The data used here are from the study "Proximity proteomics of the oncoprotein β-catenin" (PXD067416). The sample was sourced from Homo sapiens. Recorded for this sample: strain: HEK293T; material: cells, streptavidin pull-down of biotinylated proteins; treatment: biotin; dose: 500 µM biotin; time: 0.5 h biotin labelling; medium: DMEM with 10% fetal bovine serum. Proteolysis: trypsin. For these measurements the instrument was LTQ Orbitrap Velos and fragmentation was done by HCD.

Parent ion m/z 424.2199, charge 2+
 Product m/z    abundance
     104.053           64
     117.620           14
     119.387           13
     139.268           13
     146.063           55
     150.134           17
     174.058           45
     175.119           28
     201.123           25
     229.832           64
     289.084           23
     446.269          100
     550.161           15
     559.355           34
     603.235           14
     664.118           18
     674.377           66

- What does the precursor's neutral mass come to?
  846.425 Da, where the mass equals 2 times (m/z − 1.00728).

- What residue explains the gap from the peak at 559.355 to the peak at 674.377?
  gap=115.022; residue=aspartate (D); residue mass=115.027

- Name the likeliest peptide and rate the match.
  1. [Acetyl]-MDLSALR	99%

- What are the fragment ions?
  104.053 [Imm-M]; 146.063 [a1]; 174.058 [b1]; 175.119 [y1]; 201.123 [int. LS]; 289.084 [b2]; 446.269 [y4]; 559.355 [y5]; 674.377 [y6]

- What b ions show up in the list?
  b1 and b2.

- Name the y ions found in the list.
  y1, y4, y5 and y6.

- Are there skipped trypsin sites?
  Count: 0.